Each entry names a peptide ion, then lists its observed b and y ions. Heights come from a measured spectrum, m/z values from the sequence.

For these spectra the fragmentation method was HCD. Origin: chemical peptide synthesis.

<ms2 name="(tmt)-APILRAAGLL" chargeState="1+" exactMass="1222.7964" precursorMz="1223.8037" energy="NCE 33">
<productMz>301.2073 398.2601 511.3441 600.3828 624.4282 713.4669 780.5293 851.5665 922.6036 923.6036 979.6250 1092.7091</productMz>
<y>0.81 0.09 0.69 0.21 0.59 0.16 1.00 0.18 0.17 0.51 0.21 0.59</y>
<ion>"b1" "b2" "b3" "y6" "b4" "y7" "b5" "b6" "b7" "y9" "b8" "b9"</ion>
</ms2>

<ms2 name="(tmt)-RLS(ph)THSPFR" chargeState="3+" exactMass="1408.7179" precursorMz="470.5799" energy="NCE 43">
<productMz>175.1190 193.6393 210.1237 250.1813 322.1874 386.2713 419.2401 499.3554 506.2722 643.3311 744.3787</productMz>
<y>1.00 0.56 0.05 0.04 0.07 0.15 0.76 0.07 0.81 0.18 0.06</y>
<ion>"y1" "b1++" "y3++" "b2++" "y2" "b1" "y3" "b2" "y4" "y5" "y6"</ion>
</ms2>

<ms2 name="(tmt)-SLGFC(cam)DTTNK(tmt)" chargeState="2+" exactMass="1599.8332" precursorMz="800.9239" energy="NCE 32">
<productMz>317.2022 376.2757 430.2863 487.3078 490.3187 591.3663 634.3762 692.4140 794.4068 807.4410 909.4338 967.4716 1010.4814 1111.5292 1114.5400 1171.5615 1225.5720 1284.6455</productMz>
<y>0.71 0.76 0.48 0.34 0.38 0.22 0.31 1.00 0.16 0.24 0.96 0.33 0.16 0.13 0.16 0.58 0.18 0.28</y>
<ion>"b1" "y1" "b2" "b3" "y2" "y3" "b4" "y4" "b5" "y5" "b6" "y6" "b7" "b8" "y7" "y8" "b9" "y9"</ion>
</ms2>

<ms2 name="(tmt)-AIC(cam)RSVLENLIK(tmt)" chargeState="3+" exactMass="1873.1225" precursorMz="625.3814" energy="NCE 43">
<productMz>301.2073 365.7152 376.2757 409.2312 414.2914 458.7654 489.3598 515.3074 574.3220 579.8287 602.4438 636.8502 693.3923 716.4868 749.9343 787.4685 845.5294 916.5236 958.6135 1144.7139 1158.6503 1272.6931</productMz>
<y>0.27 0.15 1.00 0.10 0.30 0.07 0.58 0.07 0.12 0.26 0.21 0.45 0.15 0.22 0.04 0.02 0.15 0.03 0.06 0.03 0.04 0.04</y>
<ion>"b1" "b4++" "y1" "b5++" "b2" "b6++" "y2" "b7++" "b3" "b8++" "y3" "b9++" "b10++" "y4" "b11++" "y11++" "y5" "b6" "y6" "y8" "b8" "b9"</ion>
</ms2>

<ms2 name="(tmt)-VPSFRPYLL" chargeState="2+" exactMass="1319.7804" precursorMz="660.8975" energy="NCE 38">
<productMz>245.1860 329.2386 408.7501 505.3021 513.3234 538.8082 595.3502 660.3918 661.4032 808.4716 895.5036 992.5564</productMz>
<y>0.03 0.47 0.09 0.03 0.04 0.03 0.02 0.04 1.00 0.01 0.02 0.38</y>
<ion>"y2" "b1" "b5++" "y4" "b3" "b7++" "b8++" "b4" "y5" "y6" "y7" "y8"</ion>
</ms2>

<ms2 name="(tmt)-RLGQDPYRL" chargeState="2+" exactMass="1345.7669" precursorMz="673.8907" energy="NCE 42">
<productMz>132.1019 288.2030 342.7213 386.2713 400.2348 448.7612 451.2664 530.2928 548.3191 556.3768 608.3434 684.4354 799.4623 848.4261 961.5101</productMz>
<y>0.01 0.06 0.02 0.14 0.33 0.04 0.03 0.02 1.00 0.04 0.01 0.09 0.69 0.04 0.03</y>
<ion>"y1" "y2" "b4++" "b1" "b5++" "b6++" "y3" "b7++" "y4" "b3" "b8++" "b4" "b5" "y7" "y8"</ion>
</ms2>

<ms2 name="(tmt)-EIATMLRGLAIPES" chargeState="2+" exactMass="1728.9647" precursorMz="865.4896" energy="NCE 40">
<productMz>235.0925 332.1452 359.2128 472.2969 522.8073 543.3340 551.3181 607.8600 643.3786 644.3817 699.9207 748.4470 775.4221 888.5062 1214.7129 1258.6824 1285.7500 1371.7665</productMz>
<y>0.11 0.88 1.00 0.36 0.15 0.28 0.12 0.29 0.85 0.37 0.19 0.11 0.50 0.21 0.15 0.27 0.14 0.23</y>
<ion>"y2" "y3" "b1" "b2" "b7++" "b3" "b8++" "b9++" "b10++" "b4" "b11++" "b12++" "b5" "b6" "b9" "y12" "b10" "y13"</ion>
</ms2>